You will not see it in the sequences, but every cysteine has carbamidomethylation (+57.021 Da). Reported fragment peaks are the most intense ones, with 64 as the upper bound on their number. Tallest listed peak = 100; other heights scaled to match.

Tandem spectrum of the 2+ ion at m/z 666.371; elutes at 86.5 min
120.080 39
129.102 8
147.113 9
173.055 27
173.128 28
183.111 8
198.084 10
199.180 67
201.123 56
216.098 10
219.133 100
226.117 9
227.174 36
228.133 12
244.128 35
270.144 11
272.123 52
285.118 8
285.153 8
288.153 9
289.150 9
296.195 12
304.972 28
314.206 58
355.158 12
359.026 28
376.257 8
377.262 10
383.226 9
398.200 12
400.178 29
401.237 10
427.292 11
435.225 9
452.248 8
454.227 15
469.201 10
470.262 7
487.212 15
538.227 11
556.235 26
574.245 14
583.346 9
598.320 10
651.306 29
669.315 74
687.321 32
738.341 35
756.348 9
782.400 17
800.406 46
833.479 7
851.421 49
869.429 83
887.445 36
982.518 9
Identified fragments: y2 (219.133), b2 (173.055), b3 (272.123), b4 (400.178), b5 (487.212), b6 (574.245), b7 (687.321), b8 (800.406), b9 (887.445), y2-H2O (201.123), y3-H2O (314.206), y4-H2O (427.292), b5-H2O (469.201), b6-H2O (556.235), b7-H2O (669.315), b8-H2O (782.400), b9-H2O (869.429), b10-H2O (982.518), a3 (244.128), int. QS-H2O (198.084), int. LL-CO (199.180), int. QS (216.098), int. LL (227.174), int. VQ (228.133), int. SSL-H2O (270.144), int. GVQ (285.153), int. SSL (288.153), int. SSLL (401.237)
Possible sequences:
1. DGVQSSLLSLLIS (prob. 0.99)
Modified residues: none
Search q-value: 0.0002

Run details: The sample under study is from Mus musculus. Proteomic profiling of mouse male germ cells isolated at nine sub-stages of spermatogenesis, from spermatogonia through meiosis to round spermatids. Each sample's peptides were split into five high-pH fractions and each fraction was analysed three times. Recorded for this sample: material: male germ cells; fraction: fraction 4. The peptides result from digestion with trypsin. Precursors were fragmented using HCD; instrument: Q Exactive HF.